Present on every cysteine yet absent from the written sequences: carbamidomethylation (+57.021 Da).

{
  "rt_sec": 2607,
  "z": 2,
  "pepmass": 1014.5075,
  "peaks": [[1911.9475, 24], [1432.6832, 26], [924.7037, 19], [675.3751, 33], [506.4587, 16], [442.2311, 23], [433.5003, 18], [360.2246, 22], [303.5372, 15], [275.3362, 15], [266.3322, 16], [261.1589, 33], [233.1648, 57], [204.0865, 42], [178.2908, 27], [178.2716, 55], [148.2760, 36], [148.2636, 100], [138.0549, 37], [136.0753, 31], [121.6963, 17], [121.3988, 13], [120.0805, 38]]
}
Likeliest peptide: FIYTAPSSAVCGVSLDVGGK
P(correct): 60%
Measured neutral mass: 2027.000 Da
What each peak is:
mz,ion
120.0805,immonium F
136.0753,immonium Y
233.1648,a2
261.1589,b2
360.2246,y4
442.2311,internal PSSAV
675.3751,y7
1432.6832,y15

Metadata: Sample source (organism): Homo sapiens. Digest: trypsin. Peptides were fragmented with HCD and the spectra were recorded on Thermo Orbitrap Fusion Lumos Tribrid.